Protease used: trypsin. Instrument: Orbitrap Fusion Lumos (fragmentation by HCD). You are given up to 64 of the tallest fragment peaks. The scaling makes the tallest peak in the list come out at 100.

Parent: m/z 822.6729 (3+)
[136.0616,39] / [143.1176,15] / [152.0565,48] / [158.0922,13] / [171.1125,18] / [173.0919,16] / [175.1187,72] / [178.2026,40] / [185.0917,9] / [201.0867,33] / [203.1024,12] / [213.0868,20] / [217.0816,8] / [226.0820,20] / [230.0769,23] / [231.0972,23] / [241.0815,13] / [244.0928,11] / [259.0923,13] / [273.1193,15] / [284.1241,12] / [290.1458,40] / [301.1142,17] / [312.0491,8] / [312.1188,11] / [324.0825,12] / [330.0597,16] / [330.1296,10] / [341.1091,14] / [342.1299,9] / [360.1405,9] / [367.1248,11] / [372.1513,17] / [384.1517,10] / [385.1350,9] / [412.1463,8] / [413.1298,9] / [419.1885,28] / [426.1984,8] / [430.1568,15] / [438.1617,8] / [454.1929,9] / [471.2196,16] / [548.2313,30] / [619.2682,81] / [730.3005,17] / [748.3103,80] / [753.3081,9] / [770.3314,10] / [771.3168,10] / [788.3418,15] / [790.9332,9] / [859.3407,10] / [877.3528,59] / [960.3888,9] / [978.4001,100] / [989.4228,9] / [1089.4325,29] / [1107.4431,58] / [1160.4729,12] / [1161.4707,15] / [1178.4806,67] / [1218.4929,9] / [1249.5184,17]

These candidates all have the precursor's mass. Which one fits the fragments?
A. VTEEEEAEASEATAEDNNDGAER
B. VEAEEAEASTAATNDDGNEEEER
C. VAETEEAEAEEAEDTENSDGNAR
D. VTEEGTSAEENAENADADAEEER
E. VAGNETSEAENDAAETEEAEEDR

E, VAGNETSEAENDAAETEEAEEDR.

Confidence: secure
Peak identities:
a2: 143.1176
y1-NH3: 158.0922
b2: 171.1125
int(EA-CO): 173.0919
y1: 175.1187
int(EA): 201.0867
int(ET-CO): 203.1024
int(ET-H2O): 213.0868
int(SE): 217.0816
int(NE-H2O): 226.0820
int(ND): 230.0769
int(ET): 231.0972
int(EE-H2O): 241.0815
int(NE): 244.0928
int(EE): 259.0923
y2-NH3: 273.1193
y2: 290.1458
int(GNE): 301.1142
int(EAE-H2O): 312.1188
int(EAE): 330.1296
int(ETE-H2O): 342.1299
int(ETE): 360.1405
int(AGNE): 372.1513
y3: 419.1885
int(AEND): 430.1568
b5-NH3: 454.1929
b5: 471.2196
y4: 548.2313
y5: 619.2682
y6-H2O: 730.3005
y6: 748.3103
b8-H2O: 770.3314
b8-NH3: 771.3168
b8: 788.3418
y7-H2O: 859.3407
y7: 877.3528
y8-H2O: 960.3888
y8: 978.4001
y9-H2O: 1089.4325
y9: 1107.4431
y10-H2O: 1160.4729
y10-H2O isotope: 1161.4707
y10: 1178.4806
y11: 1249.5184